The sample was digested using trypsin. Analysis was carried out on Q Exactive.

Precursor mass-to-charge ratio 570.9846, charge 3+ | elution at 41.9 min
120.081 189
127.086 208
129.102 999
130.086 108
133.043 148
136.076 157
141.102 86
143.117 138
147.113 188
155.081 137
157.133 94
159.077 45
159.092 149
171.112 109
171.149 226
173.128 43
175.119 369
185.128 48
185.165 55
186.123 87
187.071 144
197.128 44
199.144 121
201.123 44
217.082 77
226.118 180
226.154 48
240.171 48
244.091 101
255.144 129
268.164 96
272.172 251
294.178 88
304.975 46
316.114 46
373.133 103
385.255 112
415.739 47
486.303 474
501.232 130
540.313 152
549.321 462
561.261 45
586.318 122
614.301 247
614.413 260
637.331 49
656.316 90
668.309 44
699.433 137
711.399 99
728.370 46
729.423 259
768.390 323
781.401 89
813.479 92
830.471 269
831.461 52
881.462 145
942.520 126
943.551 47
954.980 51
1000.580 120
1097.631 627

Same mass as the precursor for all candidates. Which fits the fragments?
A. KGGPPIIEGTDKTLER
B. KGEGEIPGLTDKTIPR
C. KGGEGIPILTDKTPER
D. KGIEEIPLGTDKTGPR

The answer is B, KGEGEIPGLTDKTIPR.

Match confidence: almost certain, 99%
Fragment matches:
127.09	PG-CO internal
143.12	GL-CO internal
155.08	PG internal
159.08	GE-CO internal
171.11	GL internal
175.12	y1
186.12	b2
187.07	GE internal
217.08	TD internal
244.09	GEG internal
255.14	y2-NH3
268.16	IPG internal
272.17	y2
316.11	EGE internal
373.13	GEGE internal
385.26	y3
415.74	y7++
486.30	y4
501.23	b5
540.31	y10-H2O++
549.32	y10++
729.42	y6
768.39	b8
830.47	y7
881.46	b9
943.55	y8
1000.58	y9
1097.63	y10